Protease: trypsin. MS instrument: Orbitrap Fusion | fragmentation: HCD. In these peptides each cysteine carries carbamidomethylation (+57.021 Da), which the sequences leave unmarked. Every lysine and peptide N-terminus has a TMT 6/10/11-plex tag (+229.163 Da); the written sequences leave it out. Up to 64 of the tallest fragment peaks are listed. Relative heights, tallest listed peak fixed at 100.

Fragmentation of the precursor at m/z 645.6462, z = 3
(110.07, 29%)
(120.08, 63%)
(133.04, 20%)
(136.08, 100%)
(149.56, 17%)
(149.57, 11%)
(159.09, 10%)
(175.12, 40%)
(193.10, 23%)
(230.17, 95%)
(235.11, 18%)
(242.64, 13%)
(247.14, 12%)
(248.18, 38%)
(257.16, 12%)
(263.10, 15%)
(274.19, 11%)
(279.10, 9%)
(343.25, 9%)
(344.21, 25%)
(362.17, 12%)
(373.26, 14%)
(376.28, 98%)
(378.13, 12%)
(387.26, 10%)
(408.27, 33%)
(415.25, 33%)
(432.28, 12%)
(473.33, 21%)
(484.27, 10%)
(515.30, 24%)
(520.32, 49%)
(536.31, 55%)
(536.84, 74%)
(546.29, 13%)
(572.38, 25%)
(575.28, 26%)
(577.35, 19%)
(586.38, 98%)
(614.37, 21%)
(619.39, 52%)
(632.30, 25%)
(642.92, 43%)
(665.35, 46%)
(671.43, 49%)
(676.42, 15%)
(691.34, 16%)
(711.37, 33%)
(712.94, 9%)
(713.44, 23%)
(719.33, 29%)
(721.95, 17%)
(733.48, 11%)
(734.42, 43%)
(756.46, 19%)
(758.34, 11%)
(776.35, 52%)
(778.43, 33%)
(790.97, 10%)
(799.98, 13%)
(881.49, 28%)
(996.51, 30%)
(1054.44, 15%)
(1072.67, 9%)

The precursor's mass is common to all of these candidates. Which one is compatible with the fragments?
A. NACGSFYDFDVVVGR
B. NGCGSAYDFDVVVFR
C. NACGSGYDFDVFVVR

It is C, NACGSGYDFDVFVVR. Ion types: b and y; matched: 6 for A, 9 for B and 15 for C.

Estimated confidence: secure
Peak annotations: 175.12: y1, 274.19: y2, 373.26: y3, 520.32: y4, 619.39: y5, 734.42: y6, 881.49: y7, 996.51: y8, 344.21: b1, 415.25: b2, 575.28: b3, 632.30: b4, 719.33: b5, 776.35: b6, 1054.44: b8, 257.16: y2-17, 758.34: b6-18, 387.26: a2, 691.34: a5, 362.17: int FDV, 378.13: int DFD, 120.08: F immonium, 133.04: C(cam) immonium, 136.08: Y immonium, 230.17: intact tag